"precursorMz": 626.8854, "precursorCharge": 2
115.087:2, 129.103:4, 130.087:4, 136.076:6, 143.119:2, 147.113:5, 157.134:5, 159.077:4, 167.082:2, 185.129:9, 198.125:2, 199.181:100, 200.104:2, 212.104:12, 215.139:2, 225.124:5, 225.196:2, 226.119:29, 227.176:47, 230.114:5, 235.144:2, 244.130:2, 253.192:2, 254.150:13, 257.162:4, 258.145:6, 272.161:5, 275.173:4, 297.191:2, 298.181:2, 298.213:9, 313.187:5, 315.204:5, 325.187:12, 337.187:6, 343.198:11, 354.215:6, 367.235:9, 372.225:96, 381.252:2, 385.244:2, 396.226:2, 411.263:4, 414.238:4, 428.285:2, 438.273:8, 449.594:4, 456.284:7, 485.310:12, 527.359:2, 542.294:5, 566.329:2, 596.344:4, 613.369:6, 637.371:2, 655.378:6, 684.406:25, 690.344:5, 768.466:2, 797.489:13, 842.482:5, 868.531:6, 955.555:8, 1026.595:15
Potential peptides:
1. IIASALAQIPQK: 70%
2. LIASALAQIPQK: 25%
Fragment assignments (top candidate):
| m/z | ion |
|---|---|
| 129.103 | y1-H2O |
| 130.087 | y1-NH3 |
| 147.113 | y1 |
| 157.134 | internal-IA-CO |
| 159.077 | internal-AS |
| 185.129 | internal-IA |
| 198.125 | internal-PQ-CO |
| 199.181 | a2 |
| 200.104 | internal-AQ |
| 212.104 | internal-ASA-H2O |
| 226.119 | internal-PQ |
| 227.176 | b2 |
| 230.114 | internal-ASA |
| 254.150 | internal-IAS-H2O |
| 257.162 | y2-H2O |
| 258.145 | y2-NH3 |
| 272.161 | internal-IAS |
| 275.173 | y2 |
| 298.213 | b3 |
| 313.187 | internal-LAQ |
| 343.198 | internal-IASA |
| 354.215 | y3-H2O |
| 367.235 | b4-H2O |
| 372.225 | y3 |
| 385.244 | b4 |
| 428.285 | a5 |
| 438.273 | b5-H2O |
| 456.284 | b5 |
| 485.310 | y4 |
| 596.344 | y5-NH3 |
| 613.369 | y5 |
| 684.406 | y6 |
| 768.466 | b8 |
| 797.489 | y7 |
| 868.531 | y8 |
| 955.555 | y9 |
| 1026.595 | y10 |

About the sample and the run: Taxon: Homo sapiens. For these spectra the fragmentation method was HCD.